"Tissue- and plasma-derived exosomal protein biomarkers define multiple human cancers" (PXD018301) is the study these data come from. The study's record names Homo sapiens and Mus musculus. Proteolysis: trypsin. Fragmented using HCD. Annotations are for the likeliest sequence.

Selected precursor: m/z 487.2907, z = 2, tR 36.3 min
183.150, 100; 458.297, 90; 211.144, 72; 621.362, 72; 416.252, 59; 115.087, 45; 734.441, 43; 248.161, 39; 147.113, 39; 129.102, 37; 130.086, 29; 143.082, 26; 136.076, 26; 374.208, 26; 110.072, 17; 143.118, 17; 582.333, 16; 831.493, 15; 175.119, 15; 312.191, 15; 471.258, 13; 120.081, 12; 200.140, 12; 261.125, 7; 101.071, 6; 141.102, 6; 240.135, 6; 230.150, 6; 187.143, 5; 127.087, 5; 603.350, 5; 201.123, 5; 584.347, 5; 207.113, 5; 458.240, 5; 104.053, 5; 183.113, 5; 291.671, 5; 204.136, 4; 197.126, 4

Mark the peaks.
147.113 -> y1 +K, 248.161 -> y2 +T, 458.297 -> y4 +PL, 621.362 -> y5 +Y, 734.441 -> y6 +L, 831.493 -> y7 +P, 416.252 -> y7++, 143.082 -> b2 +AA, 240.135 -> b3 +P, 129.102 -> y1-H2O, 130.086 -> y1-NH3, 230.150 -> y2-H2O, 603.350 -> y5-H2O, 115.087 -> a2, 183.150 -> internal-PL-CO, 211.144 -> internal-PL, 261.125 -> internal-YP, 312.191 -> internal-PLT, 374.208 -> internal-PLY, 471.258 -> internal-PLYP, 584.347 -> internal-PLYPL, 136.076 -> imm(Y)

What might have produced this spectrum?
AAPLYPLTK
Estimated confidence: near certain, 99%